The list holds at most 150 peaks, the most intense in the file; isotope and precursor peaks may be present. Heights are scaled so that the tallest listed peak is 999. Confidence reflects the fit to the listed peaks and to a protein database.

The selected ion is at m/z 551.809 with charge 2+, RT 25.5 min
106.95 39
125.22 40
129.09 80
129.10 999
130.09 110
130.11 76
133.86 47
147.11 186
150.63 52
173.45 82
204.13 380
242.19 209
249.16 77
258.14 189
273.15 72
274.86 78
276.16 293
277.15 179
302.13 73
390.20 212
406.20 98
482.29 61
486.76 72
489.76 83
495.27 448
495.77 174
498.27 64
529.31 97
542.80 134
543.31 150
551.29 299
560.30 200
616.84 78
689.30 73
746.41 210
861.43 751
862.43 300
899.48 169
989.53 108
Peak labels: 129.10 (y1-H2O), 861.43 (y8), 495.27 (y9^2), 204.13 (y2), 862.43 (y8 isotope), 390.20 (y4), 746.41 (y7), 242.19 (b2), 560.30 (y6), 147.11 (y1), 495.77 (y9^2 isotope), 899.48 (b8), 543.31 (b4), 542.80 (prec-H2O^2), 130.09 (y1-NH3), 989.53 (y9), 130.11 (y1-H2O isotope), 302.13 (int. DK[+58.0055]), 486.76 (y9-NH3^2)
Best hit: LKDK[+58.0055]GIGEGK (likely)

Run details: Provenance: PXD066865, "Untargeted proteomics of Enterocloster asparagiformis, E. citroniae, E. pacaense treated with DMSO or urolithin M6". Recorded for this sample: material: cell lysate; treatment: vehicle (DMSO); time: 4 h. Enzymatic digestion was performed using trypsin. Mass spectrometer used: Orbitrap Fusion.